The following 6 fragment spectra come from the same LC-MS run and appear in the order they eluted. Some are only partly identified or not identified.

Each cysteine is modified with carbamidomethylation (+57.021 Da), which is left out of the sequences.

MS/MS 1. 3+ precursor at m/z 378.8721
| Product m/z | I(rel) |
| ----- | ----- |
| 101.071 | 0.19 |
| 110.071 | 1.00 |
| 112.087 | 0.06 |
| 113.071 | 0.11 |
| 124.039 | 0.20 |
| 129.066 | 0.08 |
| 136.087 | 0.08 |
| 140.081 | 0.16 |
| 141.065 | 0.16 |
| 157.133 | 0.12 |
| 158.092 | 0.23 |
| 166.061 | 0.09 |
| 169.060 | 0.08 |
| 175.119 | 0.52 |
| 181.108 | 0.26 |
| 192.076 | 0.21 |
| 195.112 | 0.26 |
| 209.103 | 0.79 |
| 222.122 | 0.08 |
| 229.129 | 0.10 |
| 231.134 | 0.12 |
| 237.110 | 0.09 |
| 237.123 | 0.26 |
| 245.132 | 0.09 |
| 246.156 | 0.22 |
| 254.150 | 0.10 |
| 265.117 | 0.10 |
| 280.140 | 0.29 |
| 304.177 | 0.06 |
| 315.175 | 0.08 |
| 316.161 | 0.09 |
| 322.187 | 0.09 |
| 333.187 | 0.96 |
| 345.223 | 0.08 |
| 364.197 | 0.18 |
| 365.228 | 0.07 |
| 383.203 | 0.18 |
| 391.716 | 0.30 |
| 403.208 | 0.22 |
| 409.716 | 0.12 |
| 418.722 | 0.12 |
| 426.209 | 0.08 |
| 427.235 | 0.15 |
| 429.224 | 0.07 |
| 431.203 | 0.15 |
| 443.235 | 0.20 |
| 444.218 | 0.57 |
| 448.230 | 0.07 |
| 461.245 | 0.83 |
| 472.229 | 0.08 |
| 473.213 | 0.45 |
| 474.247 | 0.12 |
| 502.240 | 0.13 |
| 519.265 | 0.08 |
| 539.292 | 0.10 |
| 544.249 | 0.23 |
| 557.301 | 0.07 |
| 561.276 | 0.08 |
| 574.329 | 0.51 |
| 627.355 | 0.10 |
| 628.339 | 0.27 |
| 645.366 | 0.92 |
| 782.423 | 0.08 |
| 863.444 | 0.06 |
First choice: N(-nh3)ALAHALQSAR, probability 70%; alternatively something else, probability 30%
Interpreted peaks: 101.07 imm Q, 110.07 imm H, 112.09 imm R-NH3, 141.07 a2, 158.09 y1-NH3, 169.06 b2, 175.12 y1, 181.11 internal-AH-CO, 209.10 internal-AH, 222.12 y4-H2O²⁺, 229.13 y2-NH3, 237.11 b5-NH3²⁺, 246.16 y2, 254.15 a3, 265.12 b3-NH3, 280.14 internal-AHA, 315.18 y3-H2O, 316.16 y3-NH3, 322.19 internal-LAH, 333.19 y3, 383.20 y7-NH3²⁺, 391.72 y7²⁺, 418.72 y8-NH3²⁺, 427.24 y8²⁺, 443.24 y4-H2O, 444.22 y4-NH3, 461.25 y4, 472.23 b5-H2O, 473.21 b5-NH3, 544.25 b6-NH3, 557.30 y5-NH3, 561.28 b6, 574.33 y5, 627.36 y6-H2O, 628.34 y6-NH3, 645.37 y6, 782.42 y7

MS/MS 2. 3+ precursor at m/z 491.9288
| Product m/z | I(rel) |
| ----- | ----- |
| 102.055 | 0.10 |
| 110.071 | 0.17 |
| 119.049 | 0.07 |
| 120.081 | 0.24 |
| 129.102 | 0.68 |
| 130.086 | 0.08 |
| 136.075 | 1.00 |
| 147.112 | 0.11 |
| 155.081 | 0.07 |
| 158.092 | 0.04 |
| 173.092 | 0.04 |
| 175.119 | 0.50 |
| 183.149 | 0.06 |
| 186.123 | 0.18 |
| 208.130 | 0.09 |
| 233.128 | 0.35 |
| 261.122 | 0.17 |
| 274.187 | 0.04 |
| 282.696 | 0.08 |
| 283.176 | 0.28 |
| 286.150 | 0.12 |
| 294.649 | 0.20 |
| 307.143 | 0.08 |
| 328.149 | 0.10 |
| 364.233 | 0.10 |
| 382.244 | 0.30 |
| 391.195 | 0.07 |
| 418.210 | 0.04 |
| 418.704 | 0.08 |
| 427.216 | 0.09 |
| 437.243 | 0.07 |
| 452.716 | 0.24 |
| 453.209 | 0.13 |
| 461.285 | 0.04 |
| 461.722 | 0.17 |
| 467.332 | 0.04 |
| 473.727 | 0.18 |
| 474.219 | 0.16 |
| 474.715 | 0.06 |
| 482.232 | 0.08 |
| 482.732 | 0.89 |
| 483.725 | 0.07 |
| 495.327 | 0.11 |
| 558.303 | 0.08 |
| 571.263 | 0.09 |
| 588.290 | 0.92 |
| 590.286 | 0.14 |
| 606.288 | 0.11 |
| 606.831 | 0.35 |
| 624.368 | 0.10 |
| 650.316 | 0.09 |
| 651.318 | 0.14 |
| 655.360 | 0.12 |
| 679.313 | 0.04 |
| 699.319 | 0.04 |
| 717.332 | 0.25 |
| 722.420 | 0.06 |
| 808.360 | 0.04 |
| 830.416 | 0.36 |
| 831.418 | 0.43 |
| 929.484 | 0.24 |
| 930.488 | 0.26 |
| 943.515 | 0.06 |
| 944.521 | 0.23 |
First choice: YPPGKVIEPGCVR via the M+2 peak, probability 99%
Chemical formula: C66H106N18O18S; Explained intensity: 49%; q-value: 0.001
Interpreted peaks: 102.06 imm E, 136.08 imm Y, 158.09 y1-NH3, 175.12 y1, 233.13 a2, 261.12 b2, 274.19 y2, 283.18 internal-PGK, 294.65 y5²⁺, 382.24 internal-PGKV, 495.33 internal-PGKVI, 571.26 y5-NH3, 588.29 y5, 624.37 internal-PGKVIE, 699.32 y6-H2O, 717.33 y6, 830.42 y7, 831.42 y7 iso1, 929.48 y8, 930.49 y8 iso1

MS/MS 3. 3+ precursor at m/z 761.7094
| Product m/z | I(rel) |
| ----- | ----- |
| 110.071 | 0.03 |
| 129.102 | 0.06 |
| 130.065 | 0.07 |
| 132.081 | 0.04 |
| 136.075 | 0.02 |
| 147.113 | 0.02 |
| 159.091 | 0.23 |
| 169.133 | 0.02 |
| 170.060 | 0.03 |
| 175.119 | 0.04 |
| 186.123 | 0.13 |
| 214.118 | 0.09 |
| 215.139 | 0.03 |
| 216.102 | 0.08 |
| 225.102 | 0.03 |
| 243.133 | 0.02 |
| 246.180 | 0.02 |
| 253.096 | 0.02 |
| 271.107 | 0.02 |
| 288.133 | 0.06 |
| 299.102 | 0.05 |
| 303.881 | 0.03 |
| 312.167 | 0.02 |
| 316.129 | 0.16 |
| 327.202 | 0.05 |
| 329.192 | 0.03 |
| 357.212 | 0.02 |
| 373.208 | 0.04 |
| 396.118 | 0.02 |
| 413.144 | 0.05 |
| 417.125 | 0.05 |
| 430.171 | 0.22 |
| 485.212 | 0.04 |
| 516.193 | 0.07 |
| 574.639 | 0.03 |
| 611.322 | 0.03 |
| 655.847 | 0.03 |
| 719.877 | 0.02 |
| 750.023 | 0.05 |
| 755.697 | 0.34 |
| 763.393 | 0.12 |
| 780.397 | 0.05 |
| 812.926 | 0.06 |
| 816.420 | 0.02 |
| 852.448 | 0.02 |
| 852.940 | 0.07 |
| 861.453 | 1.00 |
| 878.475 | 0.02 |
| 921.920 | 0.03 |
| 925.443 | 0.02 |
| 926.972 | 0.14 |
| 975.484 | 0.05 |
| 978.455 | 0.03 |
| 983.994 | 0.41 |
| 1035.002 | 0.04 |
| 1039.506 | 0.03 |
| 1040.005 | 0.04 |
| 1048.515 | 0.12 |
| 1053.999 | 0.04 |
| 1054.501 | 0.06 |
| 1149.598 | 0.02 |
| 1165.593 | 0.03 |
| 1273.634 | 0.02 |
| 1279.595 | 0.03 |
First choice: WENMPVSQSLQTNRGPQPGR via the M+1 peak, probability 99%
Chemical formula: C96H152N32O31S; Explained intensity: 69%; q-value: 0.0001
Interpreted peaks: 159.09 imm W, 175.12 y1, 288.13 a2, 312.17 y3-NH3, 316.13 b2, 329.19 y3, 413.14 b3-NH3, 430.17 b3, 611.32 y6, 655.85 y12²⁺, 719.88 y13²⁺, 755.70 parent-NH3³⁺, 763.39 y14²⁺, 812.93 y15²⁺, 852.45 y16-H2O²⁺, 852.94 y16-NH3²⁺, 861.45 y16²⁺, 926.97 y17²⁺, 975.48 y18-NH3²⁺, 983.99 y18²⁺, 1039.51 y19-H2O²⁺, 1040.01 y19-NH3²⁺, 1048.52 y19²⁺, 1054.50 b19²⁺

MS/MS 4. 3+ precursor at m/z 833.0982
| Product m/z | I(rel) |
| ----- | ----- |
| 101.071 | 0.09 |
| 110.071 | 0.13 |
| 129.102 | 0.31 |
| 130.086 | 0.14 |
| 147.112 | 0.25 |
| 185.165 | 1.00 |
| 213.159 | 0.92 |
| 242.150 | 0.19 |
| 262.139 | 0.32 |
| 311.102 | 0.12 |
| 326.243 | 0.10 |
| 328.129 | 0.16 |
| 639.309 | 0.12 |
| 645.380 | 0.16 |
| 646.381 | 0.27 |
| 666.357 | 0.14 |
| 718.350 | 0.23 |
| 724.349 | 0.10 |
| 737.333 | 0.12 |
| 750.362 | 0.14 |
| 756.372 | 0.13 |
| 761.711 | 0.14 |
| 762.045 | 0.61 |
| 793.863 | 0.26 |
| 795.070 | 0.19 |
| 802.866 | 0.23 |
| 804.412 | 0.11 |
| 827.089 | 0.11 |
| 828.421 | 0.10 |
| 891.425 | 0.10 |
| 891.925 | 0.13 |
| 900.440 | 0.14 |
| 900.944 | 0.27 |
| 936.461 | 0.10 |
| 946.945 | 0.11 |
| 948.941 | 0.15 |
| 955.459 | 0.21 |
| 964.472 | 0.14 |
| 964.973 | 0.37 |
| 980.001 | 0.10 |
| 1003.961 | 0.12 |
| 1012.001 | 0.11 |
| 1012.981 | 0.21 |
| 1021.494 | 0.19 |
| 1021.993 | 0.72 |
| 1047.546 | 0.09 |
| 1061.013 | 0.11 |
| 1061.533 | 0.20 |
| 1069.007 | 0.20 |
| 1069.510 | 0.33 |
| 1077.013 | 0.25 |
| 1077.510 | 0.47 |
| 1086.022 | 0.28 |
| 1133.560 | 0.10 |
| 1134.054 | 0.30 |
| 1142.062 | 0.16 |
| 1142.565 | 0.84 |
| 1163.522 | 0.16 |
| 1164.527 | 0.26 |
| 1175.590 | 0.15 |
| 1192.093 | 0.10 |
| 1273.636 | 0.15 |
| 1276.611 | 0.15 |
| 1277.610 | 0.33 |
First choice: IVLQNGAHEVFNHREVN(deam)YIDK via the M+1 peak, probability 50%; alternatively IVLQNGAHEVFN(deam)HREVNYIDK via the M+1 peak, probability 20%; alternatively IVLQN(deam)GAHEVFNHREVNYIDK via the M+1 peak, probability 20%
Interpreted peaks, taking the likeliest candidate: 101.07 imm Q, 110.07 imm H, 129.10 y1-H2O, 130.09 y1-NH3, 147.11 y1, 185.17 a2, 213.16 b2, 242.15 internal-LQ, 262.14 y2, 326.24 b3, 718.35 y11²⁺, 724.35 y18³⁺, 762.05 y19³⁺, 795.07 y20³⁺, 827.09 parent-NH3³⁺, 891.93 y14-H2O²⁺, 900.94 y14²⁺, 936.46 y15²⁺, 964.97 y16²⁺, 980.00 b17²⁺, 1012.98 y17-H2O²⁺, 1021.99 y17²⁺, 1061.53 b18²⁺, 1077.01 y18-H2O²⁺, 1077.51 y18-NH3²⁺, 1086.02 y18²⁺, 1133.56 y19-H2O²⁺, 1134.05 y19-NH3²⁺, 1142.57 y19²⁺, 1175.59 b20²⁺, 1192.09 y20²⁺

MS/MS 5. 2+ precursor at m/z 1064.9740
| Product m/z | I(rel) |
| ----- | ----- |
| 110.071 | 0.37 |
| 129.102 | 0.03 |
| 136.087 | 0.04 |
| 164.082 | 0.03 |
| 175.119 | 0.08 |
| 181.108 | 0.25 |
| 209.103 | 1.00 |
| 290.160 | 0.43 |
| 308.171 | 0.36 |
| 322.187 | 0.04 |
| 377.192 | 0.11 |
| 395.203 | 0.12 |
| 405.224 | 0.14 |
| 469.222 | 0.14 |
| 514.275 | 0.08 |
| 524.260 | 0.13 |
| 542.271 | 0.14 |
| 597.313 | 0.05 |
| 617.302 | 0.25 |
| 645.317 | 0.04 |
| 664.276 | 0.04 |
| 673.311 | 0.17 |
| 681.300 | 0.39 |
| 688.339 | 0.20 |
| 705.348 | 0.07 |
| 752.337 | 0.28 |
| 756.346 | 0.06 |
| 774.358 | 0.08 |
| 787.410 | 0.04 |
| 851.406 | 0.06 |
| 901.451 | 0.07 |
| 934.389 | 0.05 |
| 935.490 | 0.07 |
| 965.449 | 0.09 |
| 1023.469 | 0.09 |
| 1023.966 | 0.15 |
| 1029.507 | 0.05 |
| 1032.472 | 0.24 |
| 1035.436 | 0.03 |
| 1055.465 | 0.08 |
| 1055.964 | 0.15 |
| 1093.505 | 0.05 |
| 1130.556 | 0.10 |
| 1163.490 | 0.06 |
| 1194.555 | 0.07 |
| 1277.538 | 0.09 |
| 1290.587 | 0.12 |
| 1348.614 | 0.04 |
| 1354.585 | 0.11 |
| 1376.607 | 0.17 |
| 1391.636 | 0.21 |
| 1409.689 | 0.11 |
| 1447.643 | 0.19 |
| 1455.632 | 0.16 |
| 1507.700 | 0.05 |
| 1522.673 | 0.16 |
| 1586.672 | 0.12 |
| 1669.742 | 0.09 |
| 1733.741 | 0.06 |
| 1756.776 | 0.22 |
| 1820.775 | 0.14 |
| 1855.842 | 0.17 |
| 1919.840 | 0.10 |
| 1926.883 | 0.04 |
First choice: HAVSFMTCTQNVAPDM(ox)FR via the M+1 peak, probability 99%
Chemical formula: C90H138N26O28S3; Explained intensity: 92%; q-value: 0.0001
Interpreted peaks: 110.07 imm H, 175.12 y1, 181.11 a2, 209.10 b2, 290.16 b3-H2O, 308.17 b3, 322.19 y2, 377.19 b4-H2O, 395.20 b4, 405.22 y3-CH4SO, 469.22 y3, 514.28 a5, 524.26 b5-H2O, 542.27 b5, 617.30 y5-CH4SO, 645.32 a6, 664.28 y5-NH3, 673.31 b6, 681.30 y5, 688.34 y6-CH4SO, 752.34 y6, 756.35 b7-H2O, 774.36 b7, 787.41 y7-CH4SO, 851.41 y7, 901.45 y8-CH4SO, 934.39 b8, 965.45 y8, 1029.51 y9-CH4SO, 1032.47 parent-CH4SO²⁺, 1035.44 b9, 1055.47 parent-H2O²⁺, 1055.96 parent-NH3²⁺, 1093.51 y9, 1130.56 y10-CH4SO, 1163.49 b10, 1194.56 y10, 1277.54 b11, 1290.59 y11-CH4SO, 1348.61 a12, 1354.59 y11, 1376.61 b12, 1391.64 y12-CH4SO, 1447.64 b13, 1455.63 y12, 1522.67 y13-CH4SO, 1586.67 y13, 1669.74 y14-CH4SO, 1733.74 y14, 1756.78 y15-CH4SO, 1820.78 y15, 1855.84 y16-CH4SO, 1919.84 y16, 1926.88 y17-CH4SO

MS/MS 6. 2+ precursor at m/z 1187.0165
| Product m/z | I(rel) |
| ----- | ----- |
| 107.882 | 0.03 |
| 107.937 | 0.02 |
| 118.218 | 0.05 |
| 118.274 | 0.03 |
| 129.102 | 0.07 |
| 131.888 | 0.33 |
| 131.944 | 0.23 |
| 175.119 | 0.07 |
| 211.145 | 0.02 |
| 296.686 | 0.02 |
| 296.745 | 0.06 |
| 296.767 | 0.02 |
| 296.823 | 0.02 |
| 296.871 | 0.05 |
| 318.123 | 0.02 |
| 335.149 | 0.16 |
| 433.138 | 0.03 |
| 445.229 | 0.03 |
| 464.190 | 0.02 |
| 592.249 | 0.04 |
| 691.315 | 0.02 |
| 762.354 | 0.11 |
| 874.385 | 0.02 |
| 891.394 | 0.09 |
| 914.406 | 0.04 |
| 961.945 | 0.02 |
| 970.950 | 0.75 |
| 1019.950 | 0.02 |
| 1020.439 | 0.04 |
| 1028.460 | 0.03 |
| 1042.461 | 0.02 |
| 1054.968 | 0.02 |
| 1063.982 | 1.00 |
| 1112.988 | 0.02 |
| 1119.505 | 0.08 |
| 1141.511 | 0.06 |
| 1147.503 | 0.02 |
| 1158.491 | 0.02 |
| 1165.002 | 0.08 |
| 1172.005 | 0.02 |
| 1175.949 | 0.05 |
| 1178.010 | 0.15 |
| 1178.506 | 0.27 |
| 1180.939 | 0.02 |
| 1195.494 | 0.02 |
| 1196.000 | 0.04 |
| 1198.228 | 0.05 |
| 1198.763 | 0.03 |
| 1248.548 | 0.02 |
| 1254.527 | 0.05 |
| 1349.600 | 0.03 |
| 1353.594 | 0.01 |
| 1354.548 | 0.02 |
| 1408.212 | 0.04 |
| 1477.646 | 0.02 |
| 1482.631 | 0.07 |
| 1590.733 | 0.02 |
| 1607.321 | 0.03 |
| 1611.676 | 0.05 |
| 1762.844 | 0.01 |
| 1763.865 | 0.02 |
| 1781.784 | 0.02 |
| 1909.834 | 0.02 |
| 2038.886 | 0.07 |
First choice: no confident match

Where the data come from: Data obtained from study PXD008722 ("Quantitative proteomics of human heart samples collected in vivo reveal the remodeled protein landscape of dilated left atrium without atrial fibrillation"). Derived from Homo sapiens. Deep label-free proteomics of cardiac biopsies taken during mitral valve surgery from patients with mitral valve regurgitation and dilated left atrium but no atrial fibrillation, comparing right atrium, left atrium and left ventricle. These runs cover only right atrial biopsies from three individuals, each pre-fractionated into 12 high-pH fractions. Recorded for this sample: material: right atrium biopsy; clinical group: mitral valve regurgitation; fraction: 12. The proteins had been digested by trypsin. Instrument = Q Exactive; fragmentation = HCD.